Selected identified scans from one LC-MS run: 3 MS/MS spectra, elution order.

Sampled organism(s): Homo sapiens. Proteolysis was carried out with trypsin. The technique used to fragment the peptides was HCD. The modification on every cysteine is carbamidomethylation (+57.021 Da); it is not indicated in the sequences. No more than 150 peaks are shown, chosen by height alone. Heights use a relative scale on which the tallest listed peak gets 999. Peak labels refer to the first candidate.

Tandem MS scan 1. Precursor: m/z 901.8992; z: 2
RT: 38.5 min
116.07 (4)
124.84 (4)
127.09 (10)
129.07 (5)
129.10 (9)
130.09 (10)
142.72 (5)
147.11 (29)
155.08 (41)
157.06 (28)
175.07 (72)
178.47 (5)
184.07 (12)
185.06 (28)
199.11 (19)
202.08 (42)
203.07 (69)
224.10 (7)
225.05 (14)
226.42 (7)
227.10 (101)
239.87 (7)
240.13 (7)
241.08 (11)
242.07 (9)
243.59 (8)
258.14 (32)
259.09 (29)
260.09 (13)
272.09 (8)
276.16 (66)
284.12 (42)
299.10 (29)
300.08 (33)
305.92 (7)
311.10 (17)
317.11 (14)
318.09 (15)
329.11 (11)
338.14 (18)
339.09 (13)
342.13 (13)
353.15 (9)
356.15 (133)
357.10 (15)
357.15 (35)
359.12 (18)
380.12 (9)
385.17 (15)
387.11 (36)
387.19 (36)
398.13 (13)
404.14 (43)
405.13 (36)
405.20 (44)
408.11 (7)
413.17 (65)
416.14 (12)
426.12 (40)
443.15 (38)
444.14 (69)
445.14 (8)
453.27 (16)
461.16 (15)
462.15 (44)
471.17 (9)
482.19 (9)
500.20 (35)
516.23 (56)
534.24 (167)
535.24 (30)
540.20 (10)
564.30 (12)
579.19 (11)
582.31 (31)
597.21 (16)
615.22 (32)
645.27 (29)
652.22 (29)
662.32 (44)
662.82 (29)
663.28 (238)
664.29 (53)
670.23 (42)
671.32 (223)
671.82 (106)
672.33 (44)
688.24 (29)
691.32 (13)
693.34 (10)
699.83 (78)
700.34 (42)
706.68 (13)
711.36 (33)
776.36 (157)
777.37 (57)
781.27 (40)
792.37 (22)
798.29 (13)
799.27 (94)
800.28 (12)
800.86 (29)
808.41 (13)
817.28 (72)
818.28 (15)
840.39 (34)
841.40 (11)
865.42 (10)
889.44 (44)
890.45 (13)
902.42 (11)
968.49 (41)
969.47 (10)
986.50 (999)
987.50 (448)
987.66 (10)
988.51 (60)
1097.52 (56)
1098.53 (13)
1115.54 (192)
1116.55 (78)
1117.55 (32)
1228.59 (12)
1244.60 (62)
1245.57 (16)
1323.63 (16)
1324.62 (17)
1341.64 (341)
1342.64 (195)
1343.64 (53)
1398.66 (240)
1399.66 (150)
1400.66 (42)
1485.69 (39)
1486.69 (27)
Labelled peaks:
147.11 → y1 +K
276.16 → y2 +E
405.20 → y3 +E
534.24 → y4 +E
663.28 → y5 +E
776.36 → y6 +L
889.44 → y7 +L
986.50 → y8 +P
1115.54 → y9 +E
1341.64 → y11 +PE
671.32 → y11++
1398.66 → y12 +G
699.83 → y12++
1485.69 → y13 +S
800.86 → y14++ +N(deam)
203.07 → b2 +DS
318.09 → b3 +N(deam)
405.13 → b4 +S
462.15 → b5 +G
688.24 → b7 +PE
817.28 → b8 +E
129.10 → y1-H2O
130.09 → y1-NH3
258.14 → y2-H2O
387.19 → y3-H2O
516.23 → y4-H2O
645.27 → y5-H2O
968.49 → y8-H2O
969.47 → y8-NH3
1323.63 → y11-H2O
1324.62 → y11-NH3
662.32 → y11-H2O++
691.32 → y12-NH3++
185.06 → b2-H2O
300.08 → b3-H2O
387.11 → b4-H2O
444.14 → b5-H2O
670.23 → b7-H2O
799.27 → b8-H2O
175.07 → a2
127.09 → GP-CO internal
155.08 → GP internal
199.11 → PE-CO internal
227.10 → PE internal
241.08 → EE-H2O internal
242.07 → N(deam)SG-H2O internal
259.09 → EE internal
260.09 → N(deam)SG internal
284.12 → GPE internal
338.14 → PEE-H2O internal
356.15 → PEE internal
413.17 → GPEE internal
453.27 → EPLL internal
582.31 → PLLEE internal
711.36 → PLLEEE internal
357.15 → PEE internal isotope
445.14 → b5-H2O isotope
535.24 → y4 isotope
662.82 → y11-H2O++ isotope
664.29 → y5 isotope
671.82 → y11++ isotope
672.33 → y11++ 2nd isotope
700.34 → y12++ isotope
777.37 → y6 isotope
800.28 → b8-H2O isotope
818.28 → b8 isotope
890.45 → y7 isotope
987.50 → y8 isotope
988.51 → y8 2nd isotope
1116.55 → y9 isotope
1117.55 → y9 2nd isotope
1342.64 → y11 isotope
1343.64 → y11 2nd isotope
1399.66 → y12 isotope
1400.66 → y12 2nd isotope
1486.69 → y13 isotope
Shortlist:
1. DSN(deam)SGPEEPLLEEEEK [very likely, 85%]
2. DSNSGPEEPLLEEEEK with an M+1 precursor [long shot, 5%]
Either deamidation, or the instrument picked a heavier isotope.

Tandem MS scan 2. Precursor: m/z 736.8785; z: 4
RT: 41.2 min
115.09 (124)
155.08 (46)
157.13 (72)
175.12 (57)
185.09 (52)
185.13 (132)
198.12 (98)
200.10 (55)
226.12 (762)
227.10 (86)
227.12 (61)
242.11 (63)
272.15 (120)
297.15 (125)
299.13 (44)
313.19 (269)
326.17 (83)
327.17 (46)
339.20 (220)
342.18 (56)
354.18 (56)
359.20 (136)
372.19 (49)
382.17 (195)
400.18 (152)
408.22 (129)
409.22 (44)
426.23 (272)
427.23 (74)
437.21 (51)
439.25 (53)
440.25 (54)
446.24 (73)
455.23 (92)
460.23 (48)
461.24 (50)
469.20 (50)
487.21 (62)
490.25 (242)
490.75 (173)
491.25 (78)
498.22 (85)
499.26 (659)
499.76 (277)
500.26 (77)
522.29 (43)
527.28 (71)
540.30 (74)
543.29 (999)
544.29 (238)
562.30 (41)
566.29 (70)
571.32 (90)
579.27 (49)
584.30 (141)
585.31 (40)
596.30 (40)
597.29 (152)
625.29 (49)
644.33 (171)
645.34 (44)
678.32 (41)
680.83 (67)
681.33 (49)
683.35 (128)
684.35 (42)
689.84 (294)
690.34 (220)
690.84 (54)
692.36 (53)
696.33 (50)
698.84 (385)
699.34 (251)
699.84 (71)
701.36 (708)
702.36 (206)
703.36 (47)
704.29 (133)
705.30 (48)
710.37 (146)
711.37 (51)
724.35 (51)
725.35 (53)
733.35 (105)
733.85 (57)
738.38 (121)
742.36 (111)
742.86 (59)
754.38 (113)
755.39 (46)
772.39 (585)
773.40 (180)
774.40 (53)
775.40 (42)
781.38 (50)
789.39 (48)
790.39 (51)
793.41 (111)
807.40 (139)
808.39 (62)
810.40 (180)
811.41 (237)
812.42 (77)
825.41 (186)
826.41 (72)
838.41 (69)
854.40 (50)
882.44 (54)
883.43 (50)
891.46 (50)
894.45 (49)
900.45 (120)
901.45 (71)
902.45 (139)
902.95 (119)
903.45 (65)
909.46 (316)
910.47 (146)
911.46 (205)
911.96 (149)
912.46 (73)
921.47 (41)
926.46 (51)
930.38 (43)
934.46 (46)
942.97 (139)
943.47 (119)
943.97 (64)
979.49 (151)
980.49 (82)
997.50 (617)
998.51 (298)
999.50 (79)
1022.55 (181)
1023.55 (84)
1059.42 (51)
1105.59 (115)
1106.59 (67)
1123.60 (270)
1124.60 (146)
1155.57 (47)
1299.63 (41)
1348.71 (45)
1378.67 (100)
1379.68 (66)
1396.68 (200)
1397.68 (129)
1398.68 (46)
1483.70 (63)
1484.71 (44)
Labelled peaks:
175.12 → y1 +R
359.20 → y3 +PS
446.24 → y4 +S
543.29 → y5 +P
272.15 → y5++
644.33 → y6 +T
701.36 → y7 +G
772.39 → y8 +A
900.45 → y9 +Q
997.50 → y10 +P
499.26 → y10++
1155.57 → y12 +GT
1299.63 → y14 +GS
1396.68 → y15 +P
698.84 → y15++
1483.70 → y16 +S
742.36 → y16++
911.46 → y19++ +PQL
185.13 → b2 +LA
313.19 → b3 +Q
584.30 → b6 +PSS
810.40 → b8 +PE
909.46 → b9 +V
1022.55 → b10 +L
1123.60 → b11 +T
1348.71 → b13 +PQ
342.18 → y3-NH3
683.35 → y7-H2O
754.38 → y8-H2O
882.44 → y9-H2O
883.43 → y9-NH3
979.49 → y10-H2O
490.25 → y10-H2O++
1378.67 → y15-H2O
689.84 → y15-H2O++
733.35 → y16-H2O++
790.39 → y17-NH3++
902.45 → y19-H2O++
566.29 → b6-H2O
891.46 → b9-H2O
1105.59 → b11-H2O
157.13 → a2
155.08 → PG internal
185.09 → PS internal
198.12 → QP-CO internal
200.10 → AQ internal
226.12 → QP internal
227.10 → PE internal
242.11 → SPG internal
297.15 → AQP internal
299.13 → PGSG internal
326.17 → PEV internal
327.17 → TPQ internal
339.20 → PQL internal
354.18 → PQAG internal
400.18 → QPSS internal
426.23 → PQLS internal
439.25 → PEVL internal
440.25 → LTPQ internal
498.22 → PSSPE internal
540.30 → PEVLT internal
597.29 → PSSPEV internal
227.12 → QP internal isotope
427.23 → PQLS internal isotope
490.75 → y10-H2O++ isotope
491.25 → y10-H2O++ 2nd isotope
499.76 → y10++ isotope
500.26 → y10++ 2nd isotope
544.29 → y5 isotope
585.31 → b6 isotope
645.34 → y6 isotope
684.35 → y7-H2O isotope
690.34 → y15-H2O++ isotope
690.84 → y15-H2O++ 2nd isotope
699.34 → y15++ isotope
699.84 → y15++ 2nd isotope
702.36 → y7 isotope
703.36 → y7 2nd isotope
733.85 → y16-H2O++ isotope
742.86 → y16++ isotope
755.39 → y8-H2O isotope
773.40 → y8 isotope
774.40 → y8 2nd isotope
775.40 → y8 3rd isotope
901.45 → y9 isotope
902.95 → y19-H2O++ isotope
903.45 → y19-H2O++ 2nd isotope
910.47 → b9 isotope
911.96 → y19++ isotope
912.46 → y19++ 2nd isotope
980.49 → y10-H2O isotope
998.51 → y10 isotope
999.50 → y10 2nd isotope
1023.55 → b10 isotope
1106.59 → b11-H2O isotope
1124.60 → b11 isotope
1397.68 → y15 isotope
1398.68 → y15 2nd isotope
1484.71 → y16 isotope
Shortlist:
1. LAQPSSPEVLTPQLSPGSGTPQAGTPSPSR [near certain, 99%]

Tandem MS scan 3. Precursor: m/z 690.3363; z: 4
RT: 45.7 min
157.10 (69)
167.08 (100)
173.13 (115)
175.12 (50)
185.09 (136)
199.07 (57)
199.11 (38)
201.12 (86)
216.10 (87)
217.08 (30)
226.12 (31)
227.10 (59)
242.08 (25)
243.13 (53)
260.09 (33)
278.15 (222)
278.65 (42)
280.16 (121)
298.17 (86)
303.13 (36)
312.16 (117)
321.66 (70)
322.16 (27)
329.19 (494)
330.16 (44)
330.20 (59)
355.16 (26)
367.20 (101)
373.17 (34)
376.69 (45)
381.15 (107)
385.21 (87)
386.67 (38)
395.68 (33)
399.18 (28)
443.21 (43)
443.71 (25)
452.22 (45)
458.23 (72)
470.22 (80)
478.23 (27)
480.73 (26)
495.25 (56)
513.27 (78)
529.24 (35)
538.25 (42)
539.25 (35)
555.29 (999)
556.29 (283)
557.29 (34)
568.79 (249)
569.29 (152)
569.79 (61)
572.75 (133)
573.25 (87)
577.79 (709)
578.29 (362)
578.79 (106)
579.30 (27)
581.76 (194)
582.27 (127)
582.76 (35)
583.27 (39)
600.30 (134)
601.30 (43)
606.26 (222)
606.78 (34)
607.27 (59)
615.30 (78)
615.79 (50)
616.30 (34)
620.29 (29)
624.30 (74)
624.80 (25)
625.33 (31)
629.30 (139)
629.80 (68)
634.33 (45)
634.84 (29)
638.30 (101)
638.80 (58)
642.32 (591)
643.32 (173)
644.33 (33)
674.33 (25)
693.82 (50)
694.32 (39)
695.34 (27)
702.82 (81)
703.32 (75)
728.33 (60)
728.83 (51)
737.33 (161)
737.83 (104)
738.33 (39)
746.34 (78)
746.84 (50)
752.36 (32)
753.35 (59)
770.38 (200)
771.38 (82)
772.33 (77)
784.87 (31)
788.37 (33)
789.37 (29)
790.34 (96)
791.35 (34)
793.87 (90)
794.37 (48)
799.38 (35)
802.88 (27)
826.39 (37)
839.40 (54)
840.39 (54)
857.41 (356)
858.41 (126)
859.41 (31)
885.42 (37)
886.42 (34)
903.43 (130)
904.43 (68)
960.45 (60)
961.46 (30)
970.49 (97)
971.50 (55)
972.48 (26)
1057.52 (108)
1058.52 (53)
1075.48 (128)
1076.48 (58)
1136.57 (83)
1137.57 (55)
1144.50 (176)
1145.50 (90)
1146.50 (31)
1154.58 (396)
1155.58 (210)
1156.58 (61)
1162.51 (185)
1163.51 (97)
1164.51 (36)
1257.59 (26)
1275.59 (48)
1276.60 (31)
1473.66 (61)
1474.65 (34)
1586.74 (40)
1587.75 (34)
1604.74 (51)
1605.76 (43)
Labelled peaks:
175.12 → y1 +R
329.19 → y3 +PG
458.23 → y4 +E
555.29 → y5 +P
278.15 → y5++
642.32 → y6 +S
321.66 → y6++
770.38 → y7 +Q
857.41 → y8 +S
970.49 → y9 +L
1057.52 → y10 +S
1154.58 → y11 +P
577.79 → y11++
634.33 → y12++ +I
381.15 → b3 +DQH
606.26 → b5 +PQ
790.34 → b7 +PS
395.68 → b7++
903.43 → b8 +L
452.22 → b8++
960.45 → b9 +G
480.73 → b9++
1075.48 → b10 +D
538.25 → b10++
1162.51 → b11 +S
581.76 → b11++
1275.59 → b12 +L
638.30 → b12++
702.82 → b13++ +E
746.34 → b14++ +S
1604.74 → b15 +I
802.88 → b15++
624.30 → y6-H2O
752.36 → y7-H2O
753.35 → y7-NH3
376.69 → y7-H2O++
839.40 → y8-H2O
1136.57 → y11-H2O
568.79 → y11-H2O++
625.33 → y12-H2O++
772.33 → b7-H2O
386.67 → b7-H2O++
885.42 → b8-H2O
443.21 → b8-H2O++
529.24 → b10-H2O++
1144.50 → b11-H2O
572.75 → b11-H2O++
1257.59 → b12-H2O
629.30 → b12-H2O++
693.82 → b13-H2O++
1473.66 → b14-H2O
737.33 → b14-H2O++
1586.74 → b15-H2O
793.87 → b15-H2O++
216.10 → a2
157.10 → PS-CO internal
167.08 → PS-H2O internal
173.13 → SL-CO internal
185.09 → PS internal
199.07 → ES-H2O internal
199.11 → PE-CO internal
201.12 → SL internal
217.08 → ES internal
226.12 → PQ internal
227.10 → PE internal
242.08 → GDS-H2O internal
243.13 → LE internal
260.09 → GDS internal
280.16 → PSL-H2O internal
298.17 → PSL internal
303.13 → SQS internal
373.17 → SLGD internal
385.21 → SIPS internal
470.22 → PSLGD internal
513.27 → PSLSQ internal
600.30 → PSLSQS internal
278.65 → y5++ isotope
322.16 → y6++ isotope
330.20 → y3 isotope
443.71 → b8-H2O++ isotope
556.29 → y5 isotope
557.29 → y5 2nd isotope
569.29 → y11-H2O++ isotope
569.79 → y11-H2O++ 2nd isotope
573.25 → b11-H2O++ isotope
578.29 → y11++ isotope
578.79 → y11++ 2nd isotope
579.30 → y11++ 3rd isotope
582.27 → b11++ isotope
582.76 → b11++ 2nd isotope
601.30 → PSLSQS internal isotope
607.27 → b5 isotope
629.80 → b12-H2O++ isotope
638.80 → b12++ isotope
643.32 → y6 isotope
644.33 → y6 2nd isotope
694.32 → b13-H2O++ isotope
703.32 → b13++ isotope
737.83 → b14-H2O++ isotope
738.33 → b14-H2O++ 2nd isotope
746.84 → b14++ isotope
771.38 → y7 isotope
791.35 → b7 isotope
794.37 → b15-H2O++ isotope
858.41 → y8 isotope
859.41 → y8 2nd isotope
904.43 → b8 isotope
961.46 → b9 isotope
971.50 → y9 isotope
1058.52 → y10 isotope
1076.48 → b10 isotope
1137.57 → y11-H2O isotope
1145.50 → b11-H2O isotope
1146.50 → b11-H2O 2nd isotope
1155.58 → y11 isotope
1156.58 → y11 2nd isotope
1163.51 → b11 isotope
1164.51 → b11 2nd isotope
1276.60 → b12 isotope
1474.65 → b14-H2O isotope
1587.75 → b15-H2O isotope
Shortlist:
1. DQHPQPSLGDSLESIPSLSQSPEPGR [near certain, 99%]